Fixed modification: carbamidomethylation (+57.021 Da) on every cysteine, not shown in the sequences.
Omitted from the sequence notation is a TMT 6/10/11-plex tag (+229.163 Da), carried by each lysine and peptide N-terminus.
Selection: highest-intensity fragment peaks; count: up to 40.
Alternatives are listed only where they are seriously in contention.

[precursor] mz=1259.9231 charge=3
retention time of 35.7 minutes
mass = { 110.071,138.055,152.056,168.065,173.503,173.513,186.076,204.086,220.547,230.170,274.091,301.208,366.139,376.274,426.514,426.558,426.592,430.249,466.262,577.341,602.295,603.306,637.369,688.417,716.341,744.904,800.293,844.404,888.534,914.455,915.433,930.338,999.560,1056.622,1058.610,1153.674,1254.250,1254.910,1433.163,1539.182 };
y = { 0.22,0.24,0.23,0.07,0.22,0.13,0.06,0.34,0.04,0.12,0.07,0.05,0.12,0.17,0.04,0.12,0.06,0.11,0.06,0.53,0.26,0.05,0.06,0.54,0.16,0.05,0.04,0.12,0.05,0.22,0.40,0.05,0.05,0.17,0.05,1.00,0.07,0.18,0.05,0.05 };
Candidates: {"AEGNNQAPGEEEEEEEEATNTHPPASLPSQK": "fairly high"}
Mods: only the fixed ones | Calculated mass: 3776.7655 Da | Mass error: -4.8 ppm | Matched intensity: 50% | Bond coverage: 8 of 30 | From protein: Chromogranin-A (CHGA, P10645) | Organism: Homo sapiens | Observed mass: 3776.747 Da
Peaks accounted for:
y(1)+ 376.274
y(4)+ 688.417
y(6)+ 888.534
y(8)+ 1056.622
y(9)+ 1153.674
y(9)++ 577.341
b(1)+ 301.208
b(2)+ 430.249
b(7)+ 914.455
y(12)-NH3++ 744.904
p-NH3+++ 1254.250
int. PPASL 466.262
Imm-H 110.071
whole tag 230.170

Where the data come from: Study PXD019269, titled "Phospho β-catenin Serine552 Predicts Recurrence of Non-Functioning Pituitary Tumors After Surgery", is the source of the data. Source organism: Homo sapiens. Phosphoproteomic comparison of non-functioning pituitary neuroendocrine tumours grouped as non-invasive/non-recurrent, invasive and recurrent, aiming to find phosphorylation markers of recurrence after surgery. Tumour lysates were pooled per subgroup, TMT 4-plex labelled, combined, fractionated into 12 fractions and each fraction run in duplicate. Sample conditions: material: pituitary tumour tissue; clinical group: non-functioning pituitary tumour; extract: TiO2 phosphopeptide enrichment; tmt channels: non-invasive/non-recurrent (126), invasive (127, 129), recurrent (130); fraction: bRPLC fraction 3. Digestion protease: trypsin. These are HCD spectra acquired on LTQ Orbitrap.